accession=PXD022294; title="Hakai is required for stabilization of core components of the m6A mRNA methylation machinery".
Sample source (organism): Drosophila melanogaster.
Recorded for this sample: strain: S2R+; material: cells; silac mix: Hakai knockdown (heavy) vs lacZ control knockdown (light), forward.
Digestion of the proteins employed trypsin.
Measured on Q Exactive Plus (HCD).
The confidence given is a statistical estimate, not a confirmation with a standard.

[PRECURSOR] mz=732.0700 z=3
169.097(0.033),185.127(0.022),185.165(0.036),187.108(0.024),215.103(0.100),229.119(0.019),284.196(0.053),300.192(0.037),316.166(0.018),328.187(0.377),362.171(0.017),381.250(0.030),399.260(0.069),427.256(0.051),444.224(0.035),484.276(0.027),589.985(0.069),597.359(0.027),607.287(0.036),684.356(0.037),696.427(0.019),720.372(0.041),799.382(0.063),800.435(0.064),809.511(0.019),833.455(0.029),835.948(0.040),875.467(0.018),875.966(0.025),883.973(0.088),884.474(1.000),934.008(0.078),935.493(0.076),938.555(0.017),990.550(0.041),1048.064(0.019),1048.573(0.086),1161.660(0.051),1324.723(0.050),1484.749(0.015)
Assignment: VDLVPAFQYLLK(+8.01)DAEAEVR(+10.01)
Confidence in the match: very strong, 99%
PTMs: a heavy SILAC label on K12 and a heavy SILAC label on R19; Molecular formula: C88[13C]12H158N18[15N]6O30; Calculated mass: 2193.1800 Da; Cleavages seen: 15 of 18; Protein match: Serine/threonine-protein phosphatase PP2A 65 kDa regulatory subunit (Pp2A-29B, P36179); Organism: Drosophila melanogaster
What each peak is: 169.097 is internal-PA | 185.127 is y1 | 187.108 is a2 | 215.103 is b2 | 229.119 is internal-DL | 284.196 is y2 | 300.192 is a3 | 316.166 is internal-PAF | 328.187 is b3 | 381.250 is internal-LVPA | 399.260 is a4 | 427.256 is b4 | 444.224 is internal-PAFQ | 484.276 is y4 | 607.287 is internal-PAFQY | 684.356 is y6 | 720.372 is internal-PAFQYL | 799.382 is y7 | 800.435 is y13^2+ | 835.948 is y14^2+ | 875.467 is y15-H2O^2+ | 875.966 is y15-NH3^2+ | 884.474 is y15^2+ | 934.008 is y16^2+ | 935.493 is y8 | 990.550 is y17^2+ | 1048.064 is y18^2+ | 1048.573 is y9 | 1161.660 is y10 | 1324.723 is y11